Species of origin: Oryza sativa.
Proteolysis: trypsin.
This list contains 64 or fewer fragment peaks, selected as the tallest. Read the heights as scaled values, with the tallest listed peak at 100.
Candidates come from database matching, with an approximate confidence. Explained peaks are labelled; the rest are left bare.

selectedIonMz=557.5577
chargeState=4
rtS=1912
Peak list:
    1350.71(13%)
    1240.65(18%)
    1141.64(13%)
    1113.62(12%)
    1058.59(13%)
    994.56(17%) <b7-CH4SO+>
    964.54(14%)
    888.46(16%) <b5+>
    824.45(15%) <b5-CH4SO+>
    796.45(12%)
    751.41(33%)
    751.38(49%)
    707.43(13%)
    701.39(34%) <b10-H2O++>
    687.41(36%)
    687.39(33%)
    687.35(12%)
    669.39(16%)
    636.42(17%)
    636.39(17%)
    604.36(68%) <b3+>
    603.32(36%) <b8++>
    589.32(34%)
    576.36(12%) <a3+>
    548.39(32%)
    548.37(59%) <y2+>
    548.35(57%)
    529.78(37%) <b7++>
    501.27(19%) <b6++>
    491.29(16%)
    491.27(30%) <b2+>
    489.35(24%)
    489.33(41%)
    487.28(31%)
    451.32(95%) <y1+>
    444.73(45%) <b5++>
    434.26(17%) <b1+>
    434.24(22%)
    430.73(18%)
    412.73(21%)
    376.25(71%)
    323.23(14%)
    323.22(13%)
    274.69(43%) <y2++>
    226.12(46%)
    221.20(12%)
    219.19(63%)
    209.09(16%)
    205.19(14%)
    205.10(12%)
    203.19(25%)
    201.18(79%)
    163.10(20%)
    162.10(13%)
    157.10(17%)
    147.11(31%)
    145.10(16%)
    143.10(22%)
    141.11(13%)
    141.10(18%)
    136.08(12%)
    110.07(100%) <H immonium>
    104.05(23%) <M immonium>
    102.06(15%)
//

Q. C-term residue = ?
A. Lysine, written K.

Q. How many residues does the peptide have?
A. It contains 14 residues.

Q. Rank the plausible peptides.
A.
#1 [iTRAQ8plex]-EGLM[Oxidation]HIGFITMEPK[iTRAQ8plex]	0.95

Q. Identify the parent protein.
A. Cupin type-1 domain-containing protein (OsJ_10753, A0A8J8YE16), residues 122 to 135.

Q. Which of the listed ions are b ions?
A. b1, b2, b3, b5, b6, b7 and b8.

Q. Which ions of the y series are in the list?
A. y1 and y2.

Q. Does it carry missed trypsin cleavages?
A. None present.